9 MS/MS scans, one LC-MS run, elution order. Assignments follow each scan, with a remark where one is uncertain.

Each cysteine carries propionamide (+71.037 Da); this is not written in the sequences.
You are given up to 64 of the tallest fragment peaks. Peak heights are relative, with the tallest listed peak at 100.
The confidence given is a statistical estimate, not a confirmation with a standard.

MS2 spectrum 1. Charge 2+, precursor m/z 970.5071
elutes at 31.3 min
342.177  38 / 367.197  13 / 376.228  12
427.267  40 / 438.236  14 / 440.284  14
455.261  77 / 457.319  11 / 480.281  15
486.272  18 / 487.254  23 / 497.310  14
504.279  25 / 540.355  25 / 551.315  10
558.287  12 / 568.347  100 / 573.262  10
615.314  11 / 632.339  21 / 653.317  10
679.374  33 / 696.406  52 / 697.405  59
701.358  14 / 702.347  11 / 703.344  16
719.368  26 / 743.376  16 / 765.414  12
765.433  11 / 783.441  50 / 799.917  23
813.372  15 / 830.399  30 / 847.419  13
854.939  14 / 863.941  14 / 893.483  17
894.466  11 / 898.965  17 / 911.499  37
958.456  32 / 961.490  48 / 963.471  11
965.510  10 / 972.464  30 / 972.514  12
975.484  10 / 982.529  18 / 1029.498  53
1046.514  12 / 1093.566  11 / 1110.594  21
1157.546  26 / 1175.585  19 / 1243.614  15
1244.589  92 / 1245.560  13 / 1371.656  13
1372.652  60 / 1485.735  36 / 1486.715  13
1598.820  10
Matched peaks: none
Leading candidate: no confident match

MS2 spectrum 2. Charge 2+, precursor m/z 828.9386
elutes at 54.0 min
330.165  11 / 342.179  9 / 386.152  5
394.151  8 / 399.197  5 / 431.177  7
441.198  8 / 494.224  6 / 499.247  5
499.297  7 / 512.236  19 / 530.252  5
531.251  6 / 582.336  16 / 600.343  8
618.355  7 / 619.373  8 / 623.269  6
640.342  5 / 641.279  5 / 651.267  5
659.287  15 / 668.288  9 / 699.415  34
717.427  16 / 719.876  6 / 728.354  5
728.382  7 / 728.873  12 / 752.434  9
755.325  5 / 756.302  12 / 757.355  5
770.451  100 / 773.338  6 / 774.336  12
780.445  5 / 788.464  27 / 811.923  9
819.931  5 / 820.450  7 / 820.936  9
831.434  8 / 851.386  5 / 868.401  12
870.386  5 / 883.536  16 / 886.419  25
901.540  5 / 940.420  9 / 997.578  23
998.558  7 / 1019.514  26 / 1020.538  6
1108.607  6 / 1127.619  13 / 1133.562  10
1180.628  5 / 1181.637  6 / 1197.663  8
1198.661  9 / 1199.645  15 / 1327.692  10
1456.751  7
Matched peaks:
- y(6), 618.355
- y(7) +V, 717.427
- y(8) +A, 788.464
- y(9) +I, 901.540
- y(10) +N[-17.0265], 998.558
- y(11) +E, 1127.619
- y(12) +A, 1198.661
- y(13) +E, 1327.692
- y(14) +E, 1456.751
- y(14) 2+, 728.873
- b(3) +TVE, 330.165
- b(5) +EA, 530.252
- b(6) +E, 659.287
- b(7) +N[-17.0265], 756.302
- b(9) +IA, 940.420
- y(5)-H2O, 499.297
- y(6)-H2O, 600.343
- y(7)-H2O, 699.415
- y(8)-H2O, 770.451
- y(9)-H2O, 883.536
- y(12)-H2O, 1180.628
- y(12)-NH3, 1181.637
- y(14)-H2O 2+, 719.876
- b(4)-H2O, 441.198
- b(5)-H2O, 512.236
- b(6)-H2O, 641.279
- b(8)-H2O, 851.386
- precursor-H2O 2+, 819.931
Leading candidate: TVEEAEN[-17.0265]IAVTSGVVR [40%]

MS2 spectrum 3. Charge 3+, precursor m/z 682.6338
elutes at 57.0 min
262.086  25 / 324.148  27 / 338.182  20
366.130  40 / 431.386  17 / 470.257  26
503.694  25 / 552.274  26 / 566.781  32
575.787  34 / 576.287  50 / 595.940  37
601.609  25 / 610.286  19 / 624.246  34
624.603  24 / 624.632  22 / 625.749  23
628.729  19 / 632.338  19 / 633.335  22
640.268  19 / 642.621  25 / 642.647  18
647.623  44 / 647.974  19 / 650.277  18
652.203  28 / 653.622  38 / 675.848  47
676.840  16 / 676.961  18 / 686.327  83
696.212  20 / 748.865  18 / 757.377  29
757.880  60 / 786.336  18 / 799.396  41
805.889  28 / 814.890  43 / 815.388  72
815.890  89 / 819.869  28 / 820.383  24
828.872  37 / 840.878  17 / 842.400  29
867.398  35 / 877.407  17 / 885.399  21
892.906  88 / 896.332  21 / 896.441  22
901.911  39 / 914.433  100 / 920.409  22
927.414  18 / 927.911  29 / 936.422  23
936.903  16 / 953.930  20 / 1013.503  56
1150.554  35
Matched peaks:
- y(3) +WHK, 470.257
- y(5) +SE, 686.327
- y(6) +I, 799.396
- y(7) +D, 914.433
- y(8) +V, 1013.503
- y(9) +H, 1150.554
- y(9) 2+, 575.787
- y(10) 2+ +L, 632.338
- y(11) 2+ +S, 675.848
- y(12) 2+ +Y, 757.377
- y(13) 2+ +D[-18.0106], 805.889
- y(14) 2+ +C, 892.906
- y(15) 3+ +C, 653.622
- b(2) +SC, 262.086
- b(5) +CD[-18.0106]Y, 696.212
- b(7) +SL, 896.332
- b(10) 2+ +HVD, 624.246
- y(7)-H2O, 896.441
- y(9)-H2O 2+, 566.781
- y(12)-NH3 2+, 748.865
- precursor-NH3 3+, 676.961
- int. SLH, 338.182
Leading candidate: SCCD[-18.0106]YSLHVDISEWHK [80%]; or S[-18.0106]CCDYSLHVDISEWHK [10%]
Positional isomers that this scan does not fully resolve.

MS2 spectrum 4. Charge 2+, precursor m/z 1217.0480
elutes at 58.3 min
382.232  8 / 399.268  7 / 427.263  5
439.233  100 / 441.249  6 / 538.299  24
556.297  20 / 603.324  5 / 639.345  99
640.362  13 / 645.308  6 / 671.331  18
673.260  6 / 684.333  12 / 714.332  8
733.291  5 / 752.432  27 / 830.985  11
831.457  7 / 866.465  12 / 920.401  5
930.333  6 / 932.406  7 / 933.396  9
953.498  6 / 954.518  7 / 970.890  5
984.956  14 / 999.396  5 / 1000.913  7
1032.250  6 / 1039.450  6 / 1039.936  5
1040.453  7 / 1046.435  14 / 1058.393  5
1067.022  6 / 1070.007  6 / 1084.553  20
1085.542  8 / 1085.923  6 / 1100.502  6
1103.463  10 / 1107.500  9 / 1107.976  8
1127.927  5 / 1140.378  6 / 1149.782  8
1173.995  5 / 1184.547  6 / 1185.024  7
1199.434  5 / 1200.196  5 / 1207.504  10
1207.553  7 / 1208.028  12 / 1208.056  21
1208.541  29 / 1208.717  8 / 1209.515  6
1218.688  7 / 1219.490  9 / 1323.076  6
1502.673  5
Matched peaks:
- y(3) +TYR, 439.233
- y(4) +V, 538.299
- y(5) +T, 639.345
- y(6) +I, 752.432
- y(7) +N, 866.465
- y(8) +S, 953.498
- y(9) +M, 1084.553
- y(18) 2+, 1103.463
- b(4), 427.263
- b(5) +E, 556.297
- b(6) +D, 671.331
- b(8) +NM[+15.9949], 932.406
- b(9) +N, 1046.435
- precursor-CH4SO 2+, 1184.547
- precursor-H2O 2+, 1207.553
- precursor-NH3 2+, 1208.028
- precursor-H2O 2+ iso1, 1208.056
Leading candidate: LIEAEDNM[+15.9949]NCQMSNITVTYR as its M+1 isotope [65%]; or LIEAEDNM[+15.9949]NCQ[+0.9840]MSNITVTYR [10%]; or LIEAEDNM[+15.9949]N[+0.9840]CQMSNITVTYR [10%]

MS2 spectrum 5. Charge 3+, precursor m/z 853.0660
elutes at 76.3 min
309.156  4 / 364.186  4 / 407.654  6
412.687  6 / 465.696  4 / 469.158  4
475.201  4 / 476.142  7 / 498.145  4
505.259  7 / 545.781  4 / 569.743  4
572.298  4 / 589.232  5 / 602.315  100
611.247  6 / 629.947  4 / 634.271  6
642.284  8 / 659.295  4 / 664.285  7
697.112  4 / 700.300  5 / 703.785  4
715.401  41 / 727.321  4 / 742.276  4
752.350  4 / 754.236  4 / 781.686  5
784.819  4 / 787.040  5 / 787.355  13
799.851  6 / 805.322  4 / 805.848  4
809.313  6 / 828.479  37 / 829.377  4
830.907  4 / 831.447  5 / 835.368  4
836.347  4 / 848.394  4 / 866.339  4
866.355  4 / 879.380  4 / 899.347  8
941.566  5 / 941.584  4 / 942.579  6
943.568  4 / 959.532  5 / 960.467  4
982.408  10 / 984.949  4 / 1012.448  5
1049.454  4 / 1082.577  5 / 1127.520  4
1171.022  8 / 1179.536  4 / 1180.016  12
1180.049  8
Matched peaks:
- y(5), 505.259
- y(6) +P, 602.315
- y(7) +I, 715.401
- y(8) +L, 828.479
- y(9) +I, 941.566
- y(11) 2+ +CD[+52.9115], 642.284
- y(18) 2+, 984.949
- y(19) 2+ +E, 1049.454
- y(21) 2+ +PY, 1179.536
- b(9), 959.532
- y(21)-NH3 2+, 1171.022
Leading candidate: AKPYEGSILEADCDILIPAASEK and an iron(III) ion in place of three protons (+52.911 Da), position not fixed by the fragments [40%]

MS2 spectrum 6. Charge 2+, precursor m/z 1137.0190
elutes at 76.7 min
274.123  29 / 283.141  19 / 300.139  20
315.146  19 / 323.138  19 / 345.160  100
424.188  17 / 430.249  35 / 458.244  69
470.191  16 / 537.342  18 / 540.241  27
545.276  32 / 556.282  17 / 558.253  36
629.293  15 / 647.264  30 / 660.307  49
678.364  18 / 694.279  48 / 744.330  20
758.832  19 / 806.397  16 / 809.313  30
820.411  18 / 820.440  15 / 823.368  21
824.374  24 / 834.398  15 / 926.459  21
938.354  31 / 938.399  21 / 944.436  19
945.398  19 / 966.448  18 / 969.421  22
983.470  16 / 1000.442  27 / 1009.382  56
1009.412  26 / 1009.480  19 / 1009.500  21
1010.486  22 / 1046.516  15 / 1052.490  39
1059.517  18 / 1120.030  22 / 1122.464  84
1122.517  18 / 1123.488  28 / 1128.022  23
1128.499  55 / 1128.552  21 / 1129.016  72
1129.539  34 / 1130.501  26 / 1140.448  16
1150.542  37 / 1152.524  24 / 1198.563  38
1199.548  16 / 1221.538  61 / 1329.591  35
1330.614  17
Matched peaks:
- y(9), 1010.486
- y(11) +TS, 1198.563
- y(12) +M, 1329.591
- b(5), 558.253
- b(6) +A, 629.293
- b(9) +DSL, 944.436
- y(7)-H2O, 834.398
- b(5)-H2O, 540.241
- precursor-H2O 2+, 1128.022
- precursor-NH3 2+, 1128.499
Leading candidate: DLNSQADSLMTSSAFDTSQVK[+27.9949] [35%]

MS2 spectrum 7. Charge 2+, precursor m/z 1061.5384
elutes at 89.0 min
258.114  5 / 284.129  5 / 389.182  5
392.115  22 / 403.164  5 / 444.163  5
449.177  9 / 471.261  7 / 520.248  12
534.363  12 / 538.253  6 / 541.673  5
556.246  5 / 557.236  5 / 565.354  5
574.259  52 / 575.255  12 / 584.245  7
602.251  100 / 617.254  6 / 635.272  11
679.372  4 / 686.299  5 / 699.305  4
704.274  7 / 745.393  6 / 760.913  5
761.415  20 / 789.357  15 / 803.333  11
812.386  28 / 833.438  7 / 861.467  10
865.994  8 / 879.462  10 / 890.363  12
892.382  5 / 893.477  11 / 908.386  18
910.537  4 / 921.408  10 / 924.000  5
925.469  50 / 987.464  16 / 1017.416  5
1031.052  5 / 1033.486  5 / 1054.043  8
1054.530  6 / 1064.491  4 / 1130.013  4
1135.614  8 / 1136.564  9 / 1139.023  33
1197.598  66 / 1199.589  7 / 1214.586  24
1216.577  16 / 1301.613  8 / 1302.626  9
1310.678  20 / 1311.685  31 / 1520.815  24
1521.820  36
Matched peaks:
- y(7), 789.357
- y(9) +PT, 987.464
- y(11) +PL, 1197.598
- y(12) +L, 1310.678
- y(14) +PI, 1520.815
- y(14) 2+, 760.913
- y(16) 2+ +PI, 865.994
- b(3) +[+27.9949]-M[+15.9949]ES, 392.115
- b(5) +PI, 602.251
- b(6) +P, 699.305
- b(7) +I, 812.386
- b(8) +L, 925.469
- b(10) +PL, 1135.614
- b(5)-CH4SO, 538.253
- b(5)-H2O, 584.245
- b(8)-CH4SO, 861.467
- int. PIPIL, 534.363
- y(12) iso1, 1311.685
- y(14) iso1, 1521.820
Leading candidate: [+27.9949]-M[+15.9949]ESPIPILPLPTPDAETEK [30%]; or M[+15.9949]ES[+27.9949]PIPILPLPTPDAETEK [5%]
Positional isomers that this scan does not fully resolve.

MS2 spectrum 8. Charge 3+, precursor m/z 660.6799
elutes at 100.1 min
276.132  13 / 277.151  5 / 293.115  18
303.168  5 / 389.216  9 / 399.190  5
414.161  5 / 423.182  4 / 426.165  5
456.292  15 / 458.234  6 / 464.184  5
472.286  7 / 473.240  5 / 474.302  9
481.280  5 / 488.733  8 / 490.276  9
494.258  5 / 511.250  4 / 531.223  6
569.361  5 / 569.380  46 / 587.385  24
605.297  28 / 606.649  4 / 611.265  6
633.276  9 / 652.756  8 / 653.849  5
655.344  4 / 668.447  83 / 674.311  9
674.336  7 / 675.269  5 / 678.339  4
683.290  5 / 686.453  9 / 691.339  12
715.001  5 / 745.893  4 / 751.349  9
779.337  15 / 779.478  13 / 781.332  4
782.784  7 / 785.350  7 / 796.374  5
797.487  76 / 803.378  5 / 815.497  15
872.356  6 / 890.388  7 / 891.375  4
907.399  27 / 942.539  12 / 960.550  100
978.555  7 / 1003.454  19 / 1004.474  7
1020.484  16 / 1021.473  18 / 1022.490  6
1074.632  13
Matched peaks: none
Leading candidate: none found

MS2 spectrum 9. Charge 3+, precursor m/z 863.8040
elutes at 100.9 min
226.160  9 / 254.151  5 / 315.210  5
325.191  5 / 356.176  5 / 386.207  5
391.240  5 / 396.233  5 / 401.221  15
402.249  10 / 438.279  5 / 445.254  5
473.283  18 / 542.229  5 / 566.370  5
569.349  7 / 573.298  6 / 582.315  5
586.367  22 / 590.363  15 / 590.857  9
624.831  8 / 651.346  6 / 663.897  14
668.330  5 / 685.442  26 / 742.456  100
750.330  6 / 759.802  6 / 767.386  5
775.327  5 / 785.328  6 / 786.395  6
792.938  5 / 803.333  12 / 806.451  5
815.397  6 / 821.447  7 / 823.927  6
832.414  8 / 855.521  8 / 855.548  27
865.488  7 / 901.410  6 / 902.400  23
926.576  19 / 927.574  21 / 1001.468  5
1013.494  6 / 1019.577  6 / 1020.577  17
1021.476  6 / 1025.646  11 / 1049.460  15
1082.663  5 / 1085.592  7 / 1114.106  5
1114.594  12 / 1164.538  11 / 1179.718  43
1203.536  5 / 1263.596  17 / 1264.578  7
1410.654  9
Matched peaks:
- y(4), 402.249
- y(5) +A, 473.283
- y(6) +I, 586.367
- y(7) +V, 685.442
- y(8) +G, 742.456
- y(9) +L, 855.548
- y(10) +A, 926.576
- y(11) +V, 1025.646
- y(12) +G, 1082.663
- y(13) +P, 1179.718
- y(13) 2+, 590.363
- y(14) 2+ +F, 663.897
- y(23) 2+, 1114.594
- b(8), 815.397
- b(10) +N[+0.9840]A, 1001.468
- b(11) +Y, 1164.538
- b(12) +V, 1263.596
- b(13) +F, 1410.654
- int. PGV, 254.151
- int. VFPG, 401.221
- y(10) iso1, 927.574
Leading candidate: TFIPGQGNN[+0.9840]AYVFPGVALGVIAGGIR [65%]; or TFIPGQGN[+0.9840]NAYVFPGVALGVIAGGIR [25%]; or TFIPGQ[+0.9840]GNNAYVFPGVALGVIAGGIR [5%]
Positional isomers that this scan does not fully resolve.

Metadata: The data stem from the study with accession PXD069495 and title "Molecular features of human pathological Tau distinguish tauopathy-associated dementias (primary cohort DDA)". Sample source (organism): Homo sapiens. Conditions of this sample: material: cerebral cortex; clinical group: chronic traumatic encephalopathy; extract: sarkosyl-insoluble fraction. Peptides were generated by digestion with trypsin. The peptides were measured on timsTOF Pro.